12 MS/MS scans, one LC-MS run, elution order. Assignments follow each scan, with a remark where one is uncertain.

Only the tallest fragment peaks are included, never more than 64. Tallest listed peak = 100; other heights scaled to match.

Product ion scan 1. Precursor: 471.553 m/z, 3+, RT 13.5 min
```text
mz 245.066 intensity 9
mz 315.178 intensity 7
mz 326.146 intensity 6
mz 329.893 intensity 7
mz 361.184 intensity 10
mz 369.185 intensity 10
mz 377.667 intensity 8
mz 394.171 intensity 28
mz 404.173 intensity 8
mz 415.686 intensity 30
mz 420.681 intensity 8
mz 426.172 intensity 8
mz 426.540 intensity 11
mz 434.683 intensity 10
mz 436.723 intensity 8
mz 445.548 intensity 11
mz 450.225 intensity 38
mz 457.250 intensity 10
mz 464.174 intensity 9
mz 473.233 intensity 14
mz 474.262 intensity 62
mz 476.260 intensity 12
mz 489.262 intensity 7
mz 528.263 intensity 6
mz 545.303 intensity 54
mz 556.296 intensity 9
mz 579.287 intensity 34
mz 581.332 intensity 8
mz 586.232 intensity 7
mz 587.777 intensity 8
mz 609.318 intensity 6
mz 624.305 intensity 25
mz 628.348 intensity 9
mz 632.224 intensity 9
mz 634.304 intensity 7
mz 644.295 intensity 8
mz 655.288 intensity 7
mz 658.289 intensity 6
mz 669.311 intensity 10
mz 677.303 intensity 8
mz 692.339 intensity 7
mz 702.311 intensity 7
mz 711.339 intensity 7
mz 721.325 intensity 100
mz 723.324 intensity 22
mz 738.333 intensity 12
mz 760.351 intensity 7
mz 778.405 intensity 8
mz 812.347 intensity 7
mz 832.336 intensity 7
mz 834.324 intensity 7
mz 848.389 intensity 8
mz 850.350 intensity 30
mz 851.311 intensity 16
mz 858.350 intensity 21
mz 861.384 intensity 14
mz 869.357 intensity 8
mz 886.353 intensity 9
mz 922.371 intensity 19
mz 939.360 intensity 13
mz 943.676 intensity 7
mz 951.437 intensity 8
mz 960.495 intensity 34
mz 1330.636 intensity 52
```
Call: GTREYNM(ox)ALGER
Reliability: 0.90
Molecular formula: C57H93N19O21S; Order not shown by the fragments: G1-R3, E4-N6, G10-R12
Explained peaks:
ion	m/z
b3+	315.18
y3+	361.18
b7-NH3++	426.17
b7++	434.68
precursor-CH4SO+++	450.23
y4+	474.26
y5+	545.30
y11-H2O++	669.31
y6+	692.34
b6+	721.33
b7-H2O+	850.35
b8-NH3+	922.37
y8-H2O+	951.44

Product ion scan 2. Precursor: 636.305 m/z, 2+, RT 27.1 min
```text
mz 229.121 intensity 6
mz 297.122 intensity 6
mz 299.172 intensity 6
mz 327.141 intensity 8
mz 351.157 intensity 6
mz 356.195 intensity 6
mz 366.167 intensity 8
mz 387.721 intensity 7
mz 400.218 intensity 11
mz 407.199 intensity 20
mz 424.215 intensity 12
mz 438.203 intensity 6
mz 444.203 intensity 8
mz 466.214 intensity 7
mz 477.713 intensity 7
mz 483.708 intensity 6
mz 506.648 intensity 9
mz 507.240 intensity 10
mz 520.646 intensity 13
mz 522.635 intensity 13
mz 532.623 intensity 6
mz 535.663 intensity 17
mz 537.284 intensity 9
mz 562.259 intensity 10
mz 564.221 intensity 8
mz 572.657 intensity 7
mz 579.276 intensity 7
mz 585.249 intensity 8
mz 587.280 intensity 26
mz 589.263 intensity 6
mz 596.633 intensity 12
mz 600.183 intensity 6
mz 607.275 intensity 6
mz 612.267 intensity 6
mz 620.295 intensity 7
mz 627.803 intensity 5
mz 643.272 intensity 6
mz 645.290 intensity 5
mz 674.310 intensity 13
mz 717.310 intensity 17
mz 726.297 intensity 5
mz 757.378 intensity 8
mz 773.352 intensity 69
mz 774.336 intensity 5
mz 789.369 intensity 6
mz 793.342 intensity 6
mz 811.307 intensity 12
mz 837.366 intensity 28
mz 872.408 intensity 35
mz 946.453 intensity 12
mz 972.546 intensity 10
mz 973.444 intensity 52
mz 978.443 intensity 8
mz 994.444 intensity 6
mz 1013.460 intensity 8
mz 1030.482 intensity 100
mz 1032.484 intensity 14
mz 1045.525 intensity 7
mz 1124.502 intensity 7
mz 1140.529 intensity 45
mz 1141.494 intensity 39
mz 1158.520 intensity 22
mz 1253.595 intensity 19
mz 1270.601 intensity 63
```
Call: LQGTVGEYYNK
Reliability: 0.90
Molecular formula: C57H86N14O19; Order not shown by the fragments: G6-E7, Y9-K11
Explained peaks:
ion	m/z
b3+	299.17
b4+	400.22
y3-NH3+	407.20
y3+	424.22
y9-NH3++	507.24
y4+	587.28
precursor-NH3++	627.80
y6+	773.35
y7+	872.41
y8+	973.44
b9-NH3+	994.44
y9-NH3+	1013.46
y9+	1030.48
y10-H2O+	1140.53
y10-NH3+	1141.49
y10+	1158.52

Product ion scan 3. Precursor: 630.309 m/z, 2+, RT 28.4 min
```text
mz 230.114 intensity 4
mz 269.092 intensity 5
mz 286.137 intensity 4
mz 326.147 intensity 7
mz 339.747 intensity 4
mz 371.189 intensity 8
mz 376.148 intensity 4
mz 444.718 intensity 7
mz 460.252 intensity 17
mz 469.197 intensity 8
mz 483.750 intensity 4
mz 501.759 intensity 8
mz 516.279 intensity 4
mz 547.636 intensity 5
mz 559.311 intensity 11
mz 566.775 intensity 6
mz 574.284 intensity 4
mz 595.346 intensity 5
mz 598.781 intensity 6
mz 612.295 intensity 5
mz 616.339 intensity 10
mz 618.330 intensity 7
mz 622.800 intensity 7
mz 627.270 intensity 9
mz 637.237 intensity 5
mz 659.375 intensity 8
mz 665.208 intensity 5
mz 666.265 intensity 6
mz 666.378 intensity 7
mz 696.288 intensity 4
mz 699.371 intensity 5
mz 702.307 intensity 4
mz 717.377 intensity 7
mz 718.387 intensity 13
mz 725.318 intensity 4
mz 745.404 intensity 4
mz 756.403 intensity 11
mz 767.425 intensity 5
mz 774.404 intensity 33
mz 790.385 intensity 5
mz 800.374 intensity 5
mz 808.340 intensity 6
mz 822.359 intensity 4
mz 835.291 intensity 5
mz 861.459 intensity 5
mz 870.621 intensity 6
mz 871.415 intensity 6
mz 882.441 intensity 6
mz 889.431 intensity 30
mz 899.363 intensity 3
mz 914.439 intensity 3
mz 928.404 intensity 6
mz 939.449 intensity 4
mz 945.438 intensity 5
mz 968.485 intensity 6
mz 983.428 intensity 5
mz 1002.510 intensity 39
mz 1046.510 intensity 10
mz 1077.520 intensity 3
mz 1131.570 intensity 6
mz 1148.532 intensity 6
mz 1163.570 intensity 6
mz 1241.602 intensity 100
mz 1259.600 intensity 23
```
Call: QELDGTGVGVER
Reliability: 0.99
Molecular formula: C51H86N16O21; Order not shown by the fragments: G9-R12
Explained peaks:
ion	m/z
a2+	230.11
int. LDG	286.14
b3+	371.19
y4+	460.25
b4-NH3+	469.20
y10++	501.76
y5+	559.31
y6+	616.34
y7-H2O+	699.37
y7+	717.38
y8-H2O+	756.40
y8+	774.40
b8+	800.37
y9-H2O+	871.42
y9+	889.43
b10-NH3+	939.45
y10+	1002.51
y11+	1131.57

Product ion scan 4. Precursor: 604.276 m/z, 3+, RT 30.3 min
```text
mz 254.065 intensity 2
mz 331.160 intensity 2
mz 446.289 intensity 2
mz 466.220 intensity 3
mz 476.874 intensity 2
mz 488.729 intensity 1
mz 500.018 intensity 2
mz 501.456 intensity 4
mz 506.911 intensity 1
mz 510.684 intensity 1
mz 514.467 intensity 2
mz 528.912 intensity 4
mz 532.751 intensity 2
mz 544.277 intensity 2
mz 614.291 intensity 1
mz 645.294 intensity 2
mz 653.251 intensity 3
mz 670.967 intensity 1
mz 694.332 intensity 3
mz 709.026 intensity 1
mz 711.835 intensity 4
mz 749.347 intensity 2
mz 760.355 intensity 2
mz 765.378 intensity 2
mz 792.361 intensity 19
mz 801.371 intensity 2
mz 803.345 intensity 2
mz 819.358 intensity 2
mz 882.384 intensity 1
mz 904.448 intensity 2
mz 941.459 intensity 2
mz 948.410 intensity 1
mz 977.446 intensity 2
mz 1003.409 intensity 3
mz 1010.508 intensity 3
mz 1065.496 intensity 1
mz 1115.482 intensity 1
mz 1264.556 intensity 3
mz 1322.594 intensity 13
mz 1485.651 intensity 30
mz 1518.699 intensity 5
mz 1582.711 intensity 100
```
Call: EVPYYRPSPDSPEM(ox)K
Reliability: 0.60
Explained peaks:
ion	m/z
y7+	819.36
y11+	1322.59
y12+	1485.65
y13+	1582.71

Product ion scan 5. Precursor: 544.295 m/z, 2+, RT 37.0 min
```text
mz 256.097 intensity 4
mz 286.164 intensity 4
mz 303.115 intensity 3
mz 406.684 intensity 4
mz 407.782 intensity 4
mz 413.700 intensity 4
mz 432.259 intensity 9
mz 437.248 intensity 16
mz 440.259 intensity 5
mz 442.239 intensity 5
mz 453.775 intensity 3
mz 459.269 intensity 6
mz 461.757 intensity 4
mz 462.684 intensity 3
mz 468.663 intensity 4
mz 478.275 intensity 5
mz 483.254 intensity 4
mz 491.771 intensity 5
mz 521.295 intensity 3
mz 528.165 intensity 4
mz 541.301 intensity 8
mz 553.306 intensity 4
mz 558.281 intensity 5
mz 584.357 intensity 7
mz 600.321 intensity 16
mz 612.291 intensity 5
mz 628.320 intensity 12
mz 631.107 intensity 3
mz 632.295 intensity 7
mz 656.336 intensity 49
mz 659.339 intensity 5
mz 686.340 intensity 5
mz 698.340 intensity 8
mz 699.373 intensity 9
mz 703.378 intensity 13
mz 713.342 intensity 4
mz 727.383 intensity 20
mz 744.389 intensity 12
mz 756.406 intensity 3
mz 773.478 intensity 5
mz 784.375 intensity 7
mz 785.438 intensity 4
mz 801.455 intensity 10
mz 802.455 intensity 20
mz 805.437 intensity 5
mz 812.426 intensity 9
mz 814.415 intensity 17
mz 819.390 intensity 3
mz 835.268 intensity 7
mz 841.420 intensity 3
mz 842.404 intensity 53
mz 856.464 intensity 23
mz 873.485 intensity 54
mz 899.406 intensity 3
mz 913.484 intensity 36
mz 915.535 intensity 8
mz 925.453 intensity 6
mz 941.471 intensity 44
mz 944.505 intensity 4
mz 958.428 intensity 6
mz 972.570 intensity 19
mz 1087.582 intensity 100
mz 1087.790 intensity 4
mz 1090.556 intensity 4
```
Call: DVAVRDWVK
Reliability: 0.99
Molecular formula: C49H78N14O14; Order not shown by the fragments: none
Explained peaks:
ion	m/z
y3+	432.26
y7++	437.25
int. AVRD	442.24
y8-NH3++	478.28
b5+	541.30
b6+	656.34
y5+	703.38
y6-NH3+	785.44
y6+	802.46
a7+	814.42
b7+	842.40
y7-NH3+	856.46
y7+	873.49
a8+	913.48
b8+	941.47
y8+	972.57
precursor+	1087.58

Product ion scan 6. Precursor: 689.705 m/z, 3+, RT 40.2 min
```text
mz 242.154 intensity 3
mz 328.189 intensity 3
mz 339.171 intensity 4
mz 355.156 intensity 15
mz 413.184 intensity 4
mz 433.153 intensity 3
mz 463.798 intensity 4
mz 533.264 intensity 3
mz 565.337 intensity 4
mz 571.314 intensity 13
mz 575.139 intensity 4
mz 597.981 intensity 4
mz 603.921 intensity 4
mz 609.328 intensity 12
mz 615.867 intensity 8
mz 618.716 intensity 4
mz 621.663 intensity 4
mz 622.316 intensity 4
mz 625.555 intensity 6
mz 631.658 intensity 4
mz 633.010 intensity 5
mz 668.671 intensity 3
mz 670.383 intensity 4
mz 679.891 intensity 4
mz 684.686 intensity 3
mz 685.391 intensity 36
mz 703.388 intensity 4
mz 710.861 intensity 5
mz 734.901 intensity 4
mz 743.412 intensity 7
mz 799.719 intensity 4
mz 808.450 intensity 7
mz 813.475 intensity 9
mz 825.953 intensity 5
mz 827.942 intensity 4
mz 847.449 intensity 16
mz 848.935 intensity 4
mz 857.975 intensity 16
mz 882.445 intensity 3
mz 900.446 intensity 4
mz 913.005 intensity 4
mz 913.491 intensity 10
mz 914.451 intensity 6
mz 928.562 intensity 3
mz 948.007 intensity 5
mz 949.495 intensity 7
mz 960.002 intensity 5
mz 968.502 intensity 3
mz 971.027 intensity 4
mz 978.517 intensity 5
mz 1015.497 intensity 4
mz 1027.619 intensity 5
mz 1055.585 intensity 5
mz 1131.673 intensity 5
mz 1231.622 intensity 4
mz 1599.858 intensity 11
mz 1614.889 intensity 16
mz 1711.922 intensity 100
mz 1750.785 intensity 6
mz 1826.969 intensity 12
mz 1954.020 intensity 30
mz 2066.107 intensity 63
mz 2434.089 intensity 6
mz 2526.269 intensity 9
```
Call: IGANPEQQTTTLKPNSVIR
Reliability: 0.90
Molecular formula: C88H151N27O30; Order not shown by the fragments: Q7-T10, P14-R19
Explained peaks:
ion	m/z
b3+	242.15
b4-NH3+	339.17
int. PEQ	355.16
y8++	463.80
y5-NH3+	571.31
y16+++	609.33
y17+++	633.01
y12-H2O++	670.38
y6+	685.39
y13-NH3++	734.90
y13++	743.41
y7+	813.48
y15-H2O++	847.45
y16++	913.49
y18-H2O++	968.50
y9+	1027.62
y14+	1614.89
y15+	1711.92
y18+	1954.02

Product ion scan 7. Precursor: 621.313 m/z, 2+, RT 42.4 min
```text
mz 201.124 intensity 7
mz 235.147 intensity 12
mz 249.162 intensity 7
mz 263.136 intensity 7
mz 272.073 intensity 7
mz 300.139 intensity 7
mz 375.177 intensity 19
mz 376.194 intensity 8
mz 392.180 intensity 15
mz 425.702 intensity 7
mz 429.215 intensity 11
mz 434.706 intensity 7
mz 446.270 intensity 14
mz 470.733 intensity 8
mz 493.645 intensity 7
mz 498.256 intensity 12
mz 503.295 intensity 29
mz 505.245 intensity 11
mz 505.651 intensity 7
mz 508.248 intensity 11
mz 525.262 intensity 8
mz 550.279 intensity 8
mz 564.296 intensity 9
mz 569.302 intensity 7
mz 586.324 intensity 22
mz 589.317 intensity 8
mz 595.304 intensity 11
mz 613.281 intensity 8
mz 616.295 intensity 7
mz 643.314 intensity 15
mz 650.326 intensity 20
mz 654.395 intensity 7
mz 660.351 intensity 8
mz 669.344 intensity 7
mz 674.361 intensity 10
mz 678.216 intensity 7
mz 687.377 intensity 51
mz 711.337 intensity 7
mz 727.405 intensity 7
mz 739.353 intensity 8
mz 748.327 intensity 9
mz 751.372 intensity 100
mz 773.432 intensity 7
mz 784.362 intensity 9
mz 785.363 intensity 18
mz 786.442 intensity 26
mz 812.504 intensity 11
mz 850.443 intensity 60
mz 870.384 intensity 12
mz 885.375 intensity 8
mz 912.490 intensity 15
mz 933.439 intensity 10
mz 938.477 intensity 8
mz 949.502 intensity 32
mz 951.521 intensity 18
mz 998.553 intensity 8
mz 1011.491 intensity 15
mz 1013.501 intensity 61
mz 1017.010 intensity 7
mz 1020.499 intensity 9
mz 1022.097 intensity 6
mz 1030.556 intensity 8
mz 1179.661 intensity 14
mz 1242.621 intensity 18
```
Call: DIYVTM(ox)GGLTR
Reliability: 0.99
Molecular formula: C53H88N14O18S; Order not shown by the fragments: D1-I2, G8-R11
Explained peaks:
ion	m/z
a2+	201.12
y7++	376.19
b3+	392.18
y4+	446.27
y9-H2O++	498.26
y5+	503.30
y6-CH4SO+	586.32
y6+	650.33
y7-CH4SO+	687.38
y7+	751.37
y8-CH4SO+	786.44
y8+	850.44
y9-CH4SO+	949.50
y9+	1013.50

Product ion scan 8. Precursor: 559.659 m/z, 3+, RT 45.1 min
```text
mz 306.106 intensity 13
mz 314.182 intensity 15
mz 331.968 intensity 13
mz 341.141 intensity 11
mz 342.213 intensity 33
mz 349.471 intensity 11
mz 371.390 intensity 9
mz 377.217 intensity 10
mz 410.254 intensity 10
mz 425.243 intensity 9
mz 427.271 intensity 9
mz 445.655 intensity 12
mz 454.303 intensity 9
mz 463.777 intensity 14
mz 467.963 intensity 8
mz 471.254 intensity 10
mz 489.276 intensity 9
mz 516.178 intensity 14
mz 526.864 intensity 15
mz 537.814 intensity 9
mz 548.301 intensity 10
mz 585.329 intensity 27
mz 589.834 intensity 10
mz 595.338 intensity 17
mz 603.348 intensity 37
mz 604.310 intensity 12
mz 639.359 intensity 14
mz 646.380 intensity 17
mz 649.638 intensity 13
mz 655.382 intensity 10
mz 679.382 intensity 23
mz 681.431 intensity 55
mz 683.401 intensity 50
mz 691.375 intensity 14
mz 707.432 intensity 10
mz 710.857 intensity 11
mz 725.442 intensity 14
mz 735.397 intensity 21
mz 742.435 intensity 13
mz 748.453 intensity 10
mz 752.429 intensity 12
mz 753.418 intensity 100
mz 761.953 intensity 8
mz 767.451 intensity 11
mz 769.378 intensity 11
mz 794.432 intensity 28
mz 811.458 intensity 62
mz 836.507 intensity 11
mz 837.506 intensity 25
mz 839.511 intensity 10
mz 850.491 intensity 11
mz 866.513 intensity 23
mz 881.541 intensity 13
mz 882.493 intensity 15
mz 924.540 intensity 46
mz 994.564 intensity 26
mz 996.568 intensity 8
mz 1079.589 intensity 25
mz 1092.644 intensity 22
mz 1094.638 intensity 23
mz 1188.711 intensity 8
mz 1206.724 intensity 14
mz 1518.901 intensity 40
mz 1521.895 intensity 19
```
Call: SAANKLPALQTQLPPK
Reliability: 0.90
Molecular formula: C75H129N21O22; Order not shown by the fragments: S1-A2, A3-L6, P7-A8, L13-K16
Explained peaks:
ion	m/z
int. ANK	314.18
y6++	342.21
b8++	377.22
b9-NH3++	425.24
y4+	454.30
int. LQTQ	471.25
b10-NH3++	489.28
y10-H2O++	537.81
b11++	548.30
b6+	585.33
y6+	683.40
b8+	753.42
y7-NH3+	794.43
y7+	811.46
b9+	866.51
y8+	924.54
b10+	994.56
y10+	1092.64
y11-NH3+	1188.71
y14+	1518.90

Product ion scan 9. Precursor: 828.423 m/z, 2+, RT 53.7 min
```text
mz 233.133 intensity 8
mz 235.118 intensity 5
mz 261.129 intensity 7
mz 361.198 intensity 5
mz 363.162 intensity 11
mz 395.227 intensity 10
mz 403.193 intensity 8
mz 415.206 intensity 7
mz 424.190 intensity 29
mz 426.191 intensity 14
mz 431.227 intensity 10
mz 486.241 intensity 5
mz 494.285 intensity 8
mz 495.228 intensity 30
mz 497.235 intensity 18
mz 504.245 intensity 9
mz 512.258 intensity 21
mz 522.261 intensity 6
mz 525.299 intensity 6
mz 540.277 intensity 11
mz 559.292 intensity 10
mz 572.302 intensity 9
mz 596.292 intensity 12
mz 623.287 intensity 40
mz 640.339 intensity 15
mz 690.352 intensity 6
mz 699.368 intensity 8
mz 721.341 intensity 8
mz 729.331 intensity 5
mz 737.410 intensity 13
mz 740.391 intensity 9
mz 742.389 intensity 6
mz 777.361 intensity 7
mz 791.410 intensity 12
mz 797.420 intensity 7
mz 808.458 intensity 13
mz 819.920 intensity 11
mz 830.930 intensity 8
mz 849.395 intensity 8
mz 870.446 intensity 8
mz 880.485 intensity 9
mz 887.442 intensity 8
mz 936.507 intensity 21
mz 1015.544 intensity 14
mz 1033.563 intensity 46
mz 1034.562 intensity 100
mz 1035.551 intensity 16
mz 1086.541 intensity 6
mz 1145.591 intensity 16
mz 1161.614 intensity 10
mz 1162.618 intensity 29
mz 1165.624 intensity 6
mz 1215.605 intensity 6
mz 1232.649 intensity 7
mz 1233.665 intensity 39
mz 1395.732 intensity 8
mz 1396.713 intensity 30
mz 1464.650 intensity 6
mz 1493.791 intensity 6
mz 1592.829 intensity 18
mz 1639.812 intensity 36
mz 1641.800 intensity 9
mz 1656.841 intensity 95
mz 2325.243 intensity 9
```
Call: M(ox)IYAQPGAAGSVVTFK
Reliability: 0.99
Molecular formula: C75H118N18O22S; Order not shown by the fragments: M1-I2, G10-V13, T14-K16
Explained peaks:
ion	m/z
a2+	233.13
b2+	261.13
y3+	395.23
b3+	424.19
b4-CH4SO+	431.23
b4+	495.23
y12-H2O++	572.30
b5+	623.29
y7+	737.41
b7+	777.36
y8+	808.46
precursor-NH3++	819.92
y10+	936.51
y11-H2O+	1015.54
y11+	1033.56
y12+	1161.61
y13+	1232.65
y14+	1395.73

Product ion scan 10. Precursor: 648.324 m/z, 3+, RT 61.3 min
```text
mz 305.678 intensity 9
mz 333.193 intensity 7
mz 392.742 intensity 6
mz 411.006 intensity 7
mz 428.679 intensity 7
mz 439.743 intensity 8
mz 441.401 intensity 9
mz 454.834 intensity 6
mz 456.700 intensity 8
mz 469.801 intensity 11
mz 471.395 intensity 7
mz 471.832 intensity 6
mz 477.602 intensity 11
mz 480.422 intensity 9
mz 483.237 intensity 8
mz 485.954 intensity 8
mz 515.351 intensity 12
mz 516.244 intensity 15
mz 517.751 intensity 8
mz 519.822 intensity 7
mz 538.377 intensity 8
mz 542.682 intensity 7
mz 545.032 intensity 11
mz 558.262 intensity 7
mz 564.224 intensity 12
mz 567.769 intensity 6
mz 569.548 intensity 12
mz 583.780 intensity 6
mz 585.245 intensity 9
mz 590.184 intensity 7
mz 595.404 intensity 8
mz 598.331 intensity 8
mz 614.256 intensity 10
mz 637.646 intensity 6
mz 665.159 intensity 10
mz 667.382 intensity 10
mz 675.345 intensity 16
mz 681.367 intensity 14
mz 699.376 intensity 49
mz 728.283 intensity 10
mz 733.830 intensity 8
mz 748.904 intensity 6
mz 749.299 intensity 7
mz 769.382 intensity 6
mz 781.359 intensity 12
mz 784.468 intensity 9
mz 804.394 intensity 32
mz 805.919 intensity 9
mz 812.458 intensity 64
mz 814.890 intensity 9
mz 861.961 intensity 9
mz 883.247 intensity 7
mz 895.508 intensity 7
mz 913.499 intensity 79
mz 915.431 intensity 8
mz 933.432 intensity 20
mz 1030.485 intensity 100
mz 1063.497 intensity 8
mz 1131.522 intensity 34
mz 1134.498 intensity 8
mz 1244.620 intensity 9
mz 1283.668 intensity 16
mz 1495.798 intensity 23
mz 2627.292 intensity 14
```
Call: RVNLDTITPEEVQDWK
Reliability: 0.99
Molecular formula: C85H135N23O29; Order not shown by the fragments: R1-D5, V12-Q13, W15-K16
Explained peaks:
ion	m/z
y2+	333.19
y4-H2O+	558.26
b5+	598.33
y5+	675.35
b6-H2O+	681.37
b6+	699.38
a7+	784.47
y6+	804.39
b14++	805.92
b7+	812.46
b8-H2O+	895.51
b8+	913.50
y7-H2O+	915.43
y7+	933.43
y8+	1030.49
y9+	1131.52
y10+	1244.62
b13+	1495.80

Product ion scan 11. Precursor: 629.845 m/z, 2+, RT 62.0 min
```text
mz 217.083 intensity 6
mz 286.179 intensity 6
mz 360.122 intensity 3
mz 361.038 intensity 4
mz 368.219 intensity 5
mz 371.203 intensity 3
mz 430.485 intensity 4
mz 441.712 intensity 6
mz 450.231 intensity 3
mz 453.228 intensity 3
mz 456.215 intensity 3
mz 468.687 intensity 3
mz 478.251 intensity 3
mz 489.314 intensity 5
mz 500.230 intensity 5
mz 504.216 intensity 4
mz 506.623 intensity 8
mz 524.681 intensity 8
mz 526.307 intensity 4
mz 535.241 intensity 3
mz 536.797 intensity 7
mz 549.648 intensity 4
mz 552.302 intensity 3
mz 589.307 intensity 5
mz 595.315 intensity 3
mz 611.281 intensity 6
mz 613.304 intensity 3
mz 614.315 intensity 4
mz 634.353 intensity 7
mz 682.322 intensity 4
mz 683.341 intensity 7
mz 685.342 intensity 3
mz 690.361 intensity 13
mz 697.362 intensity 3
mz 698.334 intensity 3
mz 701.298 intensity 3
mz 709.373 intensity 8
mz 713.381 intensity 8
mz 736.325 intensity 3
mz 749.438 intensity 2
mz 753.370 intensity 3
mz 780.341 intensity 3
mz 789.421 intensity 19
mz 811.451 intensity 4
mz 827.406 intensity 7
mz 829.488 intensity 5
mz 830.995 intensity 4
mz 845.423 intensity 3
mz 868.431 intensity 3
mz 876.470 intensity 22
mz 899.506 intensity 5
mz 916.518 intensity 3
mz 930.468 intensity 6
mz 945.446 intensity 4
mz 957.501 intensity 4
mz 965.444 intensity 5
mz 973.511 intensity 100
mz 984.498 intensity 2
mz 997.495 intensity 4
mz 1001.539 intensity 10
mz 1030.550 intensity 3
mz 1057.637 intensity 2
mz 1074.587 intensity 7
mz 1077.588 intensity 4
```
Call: SVVPSVTDLVDK
Reliability: 0.90
Molecular formula: C55H95N13O20; Order not shown by the fragments: S1-V2, D8-K12
Explained peaks:
ion	m/z
int. TD	217.08
b3+	286.18
y9-H2O++	478.25
int. PSVTD	500.23
y10++	536.80
y5+	589.31
y6+	690.36
y7+	789.42
y8+	876.47
y9+	973.51

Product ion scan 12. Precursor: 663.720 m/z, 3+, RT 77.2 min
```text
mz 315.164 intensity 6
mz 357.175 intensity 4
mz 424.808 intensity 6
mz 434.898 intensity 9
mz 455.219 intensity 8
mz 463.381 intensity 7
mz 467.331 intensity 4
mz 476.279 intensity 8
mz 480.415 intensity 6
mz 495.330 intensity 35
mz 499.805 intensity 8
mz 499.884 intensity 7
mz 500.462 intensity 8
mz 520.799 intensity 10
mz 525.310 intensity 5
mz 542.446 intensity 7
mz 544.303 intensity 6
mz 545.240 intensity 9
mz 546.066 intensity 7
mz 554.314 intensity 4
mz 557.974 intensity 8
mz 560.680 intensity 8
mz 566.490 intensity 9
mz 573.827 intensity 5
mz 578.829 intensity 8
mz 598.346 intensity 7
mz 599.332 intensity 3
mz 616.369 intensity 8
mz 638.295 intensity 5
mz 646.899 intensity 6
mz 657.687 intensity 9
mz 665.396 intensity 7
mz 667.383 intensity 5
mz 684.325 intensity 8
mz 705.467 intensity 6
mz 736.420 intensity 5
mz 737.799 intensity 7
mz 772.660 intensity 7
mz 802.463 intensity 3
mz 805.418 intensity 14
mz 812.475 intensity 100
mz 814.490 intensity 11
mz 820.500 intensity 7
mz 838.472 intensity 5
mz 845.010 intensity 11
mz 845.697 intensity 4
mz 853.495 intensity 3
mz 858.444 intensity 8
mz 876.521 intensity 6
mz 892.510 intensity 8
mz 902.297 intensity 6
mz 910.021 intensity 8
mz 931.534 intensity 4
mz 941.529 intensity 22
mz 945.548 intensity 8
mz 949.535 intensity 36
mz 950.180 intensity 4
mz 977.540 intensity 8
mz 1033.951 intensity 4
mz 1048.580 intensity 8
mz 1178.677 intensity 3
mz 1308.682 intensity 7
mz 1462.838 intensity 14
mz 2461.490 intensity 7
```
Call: GVKPIPLDEVEPVENILK
Reliability: 0.90
Molecular formula: C91H153N21O28; Order not shown by the fragments: G1-I5, P6-L7, P12-V13, E14-K18
Explained peaks:
ion	m/z
int. ENI	357.18
a5+	467.33
b5+	495.33
y9++	520.80
y5-H2O+	598.35
y5-NH3+	599.33
y5+	616.37
b7+	705.47
y7+	812.48
b8+	820.50
b9-H2O+	931.53
y8+	941.53
b9+	949.54

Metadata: Protease: trypsin. Mass spectrometer: timsTOF Pro.